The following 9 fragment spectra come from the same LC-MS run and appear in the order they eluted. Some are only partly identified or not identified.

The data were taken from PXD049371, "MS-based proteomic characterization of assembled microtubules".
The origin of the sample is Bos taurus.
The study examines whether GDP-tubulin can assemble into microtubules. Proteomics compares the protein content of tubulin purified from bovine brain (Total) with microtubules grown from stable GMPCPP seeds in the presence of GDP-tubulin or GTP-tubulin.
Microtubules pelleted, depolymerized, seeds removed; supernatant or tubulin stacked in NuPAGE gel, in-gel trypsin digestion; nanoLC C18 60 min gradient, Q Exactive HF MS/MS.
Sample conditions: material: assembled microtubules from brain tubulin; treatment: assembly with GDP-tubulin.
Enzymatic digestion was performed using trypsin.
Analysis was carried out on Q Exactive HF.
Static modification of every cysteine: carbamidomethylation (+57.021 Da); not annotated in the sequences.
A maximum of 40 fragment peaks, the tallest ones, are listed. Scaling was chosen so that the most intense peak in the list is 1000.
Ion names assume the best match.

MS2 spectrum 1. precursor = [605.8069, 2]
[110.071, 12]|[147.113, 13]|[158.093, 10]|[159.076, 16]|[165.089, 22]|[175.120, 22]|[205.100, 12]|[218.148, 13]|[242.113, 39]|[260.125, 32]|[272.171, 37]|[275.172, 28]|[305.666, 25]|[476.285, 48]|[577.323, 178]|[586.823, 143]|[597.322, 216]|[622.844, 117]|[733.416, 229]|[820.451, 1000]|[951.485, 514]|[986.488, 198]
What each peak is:
y1 175.120
y4 476.285
y5 577.323
y7 733.416
y8 820.451
y9 951.485
b2 159.076
b3 260.125
y1-17 158.093
b3-18 242.113
Candidate: SATMSGVTTSLR
Conf.: 99%
Monoisotopic mass: 1209.6023 Da | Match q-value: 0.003

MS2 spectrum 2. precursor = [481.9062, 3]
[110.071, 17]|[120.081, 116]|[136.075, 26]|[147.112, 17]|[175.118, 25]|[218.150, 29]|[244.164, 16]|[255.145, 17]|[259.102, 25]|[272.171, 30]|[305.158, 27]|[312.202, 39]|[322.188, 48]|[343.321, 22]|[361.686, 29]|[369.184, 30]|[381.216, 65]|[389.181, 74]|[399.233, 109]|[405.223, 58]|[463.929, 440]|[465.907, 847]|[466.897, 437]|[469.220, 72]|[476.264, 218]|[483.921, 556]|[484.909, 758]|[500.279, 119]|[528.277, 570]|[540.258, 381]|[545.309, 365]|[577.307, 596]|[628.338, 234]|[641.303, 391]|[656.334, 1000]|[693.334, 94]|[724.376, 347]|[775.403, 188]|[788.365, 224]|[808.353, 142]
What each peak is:
y1 175.118
y2 322.188
y3 469.220
y4 540.258
y5 641.303
y6 788.365
b2 312.202
b3 399.233
b4 528.277
b5 656.334
y2-17 305.158
y3-64 405.223
y5-64 577.307
y6-64 724.376
a4 500.279
a5 628.338
Imm-F 120.081
Candidate: [Acetyl]-RISEQFTAM[Oxidation]FR
Conf.: 85%
Monoisotopic mass: 1442.6976 Da | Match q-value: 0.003

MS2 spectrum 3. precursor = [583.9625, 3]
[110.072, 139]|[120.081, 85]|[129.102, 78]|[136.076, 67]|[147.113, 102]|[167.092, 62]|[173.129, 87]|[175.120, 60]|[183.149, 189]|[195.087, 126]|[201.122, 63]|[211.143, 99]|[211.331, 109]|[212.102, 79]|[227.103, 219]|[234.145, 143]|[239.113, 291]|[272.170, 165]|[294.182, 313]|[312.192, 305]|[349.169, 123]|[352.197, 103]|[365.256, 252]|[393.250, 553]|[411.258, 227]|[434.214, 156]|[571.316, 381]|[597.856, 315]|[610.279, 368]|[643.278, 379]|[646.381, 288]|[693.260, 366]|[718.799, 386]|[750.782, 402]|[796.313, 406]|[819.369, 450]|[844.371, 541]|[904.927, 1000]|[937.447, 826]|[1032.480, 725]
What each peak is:
y1 147.113
y2 234.145
y3 349.169
y5 643.278
b2 211.143
b3 312.192
b4 411.258
y1-18 129.102
b3-18 294.182
b4-18 393.250
a2 183.149
Imm-F 120.081
Candidate: [Delta:H(2)C(2)]-ALTVPELTQQM[Oxidation]FDSK
Conf.: 90%
Monoisotopic mass: 1748.8655 Da | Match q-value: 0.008

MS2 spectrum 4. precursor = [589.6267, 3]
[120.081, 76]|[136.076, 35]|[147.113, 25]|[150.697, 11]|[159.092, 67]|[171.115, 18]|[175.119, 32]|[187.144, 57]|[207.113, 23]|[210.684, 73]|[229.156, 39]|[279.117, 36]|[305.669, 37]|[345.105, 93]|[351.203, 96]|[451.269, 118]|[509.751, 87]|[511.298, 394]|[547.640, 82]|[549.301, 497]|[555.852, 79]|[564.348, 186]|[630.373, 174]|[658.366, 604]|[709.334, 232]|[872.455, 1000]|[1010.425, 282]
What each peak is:
y1 147.113
y3 351.203
y5 549.301
y6 709.334
y8 1010.425
b4 511.298
b5 658.366
b7 872.455
a5 630.373
Imm-F 120.081
Imm-W 159.092
Candidate: [Delta:H(2)C(2)]-RSIQFVDWCPTGFK
Conf.: 85%
Monoisotopic mass: 1765.8610 Da | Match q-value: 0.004

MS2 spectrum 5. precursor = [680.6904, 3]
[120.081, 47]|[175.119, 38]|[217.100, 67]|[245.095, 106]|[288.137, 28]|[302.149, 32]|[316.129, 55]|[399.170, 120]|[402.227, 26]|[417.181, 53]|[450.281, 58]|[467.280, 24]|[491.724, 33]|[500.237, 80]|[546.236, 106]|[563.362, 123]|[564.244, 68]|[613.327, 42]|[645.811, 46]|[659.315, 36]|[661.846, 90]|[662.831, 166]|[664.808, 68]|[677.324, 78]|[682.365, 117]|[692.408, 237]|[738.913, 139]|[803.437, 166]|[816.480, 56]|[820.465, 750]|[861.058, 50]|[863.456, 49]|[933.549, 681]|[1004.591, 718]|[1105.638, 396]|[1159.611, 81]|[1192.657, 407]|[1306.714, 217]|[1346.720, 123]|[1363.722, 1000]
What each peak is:
y1 175.119
y3 450.281
y4 563.362
y5 692.408
y6 820.465
y7 933.549
y7^2 467.280
y8 1004.591
y9 1105.638
y10 1192.657
y11 1306.714
y12 1363.722
y12^2 682.365
y13^2 738.913
b2 245.095
b3 316.129
b4 417.181
b5 564.244
b6 677.324
y6-17 803.437
y6-17^2 402.227
y12-17 1346.720
b4-18 399.170
b5-18 546.236
b6-18 659.315
a2 217.100
a3 288.137
Imm-F 120.081
Candidate: [Delta:H(2)C(2)]-M[Oxidation]AATFIGNSTAIQELFKR
Conf.: 85%
Monoisotopic mass: 2039.0510 Da | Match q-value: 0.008 | Protein: Tubulin beta-4A chain (TUBB4A, Q3ZBU7) | Taxon: Bos taurus

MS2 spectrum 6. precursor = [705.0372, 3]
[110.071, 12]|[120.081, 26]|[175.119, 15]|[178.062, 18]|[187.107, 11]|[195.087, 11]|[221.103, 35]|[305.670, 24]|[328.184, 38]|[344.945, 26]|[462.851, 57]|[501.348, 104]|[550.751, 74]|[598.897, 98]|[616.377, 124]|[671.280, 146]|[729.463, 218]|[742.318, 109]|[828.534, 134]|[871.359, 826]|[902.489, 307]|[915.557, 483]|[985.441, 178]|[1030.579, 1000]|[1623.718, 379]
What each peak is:
y4 501.348
y5 616.377
y6 729.463
y7 828.534
y8 915.557
y9 1030.579
b2 221.103
b6 671.280
b7 742.318
b8 871.359
int SV 187.107
int LVD 328.184
Imm-H 110.071
Candidate: [Delta:H(2)C(2)]-GHYTEGAELVDSVLDVVRK
Conf.: 80%

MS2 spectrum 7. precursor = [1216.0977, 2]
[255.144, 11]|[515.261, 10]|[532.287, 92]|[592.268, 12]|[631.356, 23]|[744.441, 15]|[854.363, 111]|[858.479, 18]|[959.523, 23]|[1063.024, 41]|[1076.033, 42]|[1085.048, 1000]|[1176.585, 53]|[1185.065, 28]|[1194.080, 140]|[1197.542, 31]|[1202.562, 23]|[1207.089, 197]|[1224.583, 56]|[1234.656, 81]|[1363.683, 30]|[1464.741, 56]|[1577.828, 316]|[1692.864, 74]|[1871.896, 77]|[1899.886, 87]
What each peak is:
y4 532.287
y5 631.356
y6 744.441
y7 858.479
y8 959.523
y10 1234.656
y11 1363.683
y12 1464.741
y13 1577.828
y19^2 1085.048
b8 854.363
b11 1197.542
b17 1899.886
y2-17 255.144
y4-17 515.261
y19-18^2 1076.033
precursor-18^2 1207.089
Candidate: FDGALNVDLTEFQTNLVPYPR + a sodium ion in place of a proton (+21.982 Da) (site open)
Conf.: 90%

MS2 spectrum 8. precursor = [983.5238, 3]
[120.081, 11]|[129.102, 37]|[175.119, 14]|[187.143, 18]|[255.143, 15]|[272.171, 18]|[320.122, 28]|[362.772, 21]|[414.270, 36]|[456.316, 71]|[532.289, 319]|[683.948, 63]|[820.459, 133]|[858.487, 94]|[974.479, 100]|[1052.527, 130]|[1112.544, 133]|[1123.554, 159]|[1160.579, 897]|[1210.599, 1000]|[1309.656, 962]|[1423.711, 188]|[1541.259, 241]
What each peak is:
y1 175.119
y8 820.459
y10 1052.527
y12 1210.599
y13 1309.656
y22^2 1160.579
b4 456.316
a2 187.143
int KLAT 414.270
Candidate: TLKLATPTYGDLNHLVSATMSGVTTSLR with an M+1 precursor
Conf.: 90%
Monoisotopic mass: 2946.5485 Da | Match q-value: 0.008 | Protein: Tubulin beta-3 chain (TUBB3, Q2T9S0) | Taxon: Bos taurus

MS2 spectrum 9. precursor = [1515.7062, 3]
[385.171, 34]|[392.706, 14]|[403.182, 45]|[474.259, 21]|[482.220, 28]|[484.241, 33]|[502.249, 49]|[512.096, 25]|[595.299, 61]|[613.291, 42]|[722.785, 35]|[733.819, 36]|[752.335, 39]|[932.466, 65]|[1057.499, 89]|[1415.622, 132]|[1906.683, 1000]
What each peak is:
y3 482.220
y4 595.299
y8 1057.499
y11 1415.622
b4 403.182
b5 502.249
b4-18 385.171
b5-18 484.241
Candidate: VSDTVVEPYN[Deamidated]AVLALHQLVLNSDACFCIDNEALYDICFR
Conf.: 20%
Could also be: VSDTVVEPYNAVLALHQLVLN[Deamidated]SDACFCIDNEALYDICFR [20%]; VSDTVVEPYNAVLALHQLVLNSDACFCIDNEALYDICFR with an M+1 precursor [10%]; VSDTVVEPYNAVLALHQ[Deamidated]LVLNSDACFCIDNEALYDICFR [5%]
The 1 Da shift has two readings: isotope or deamidation.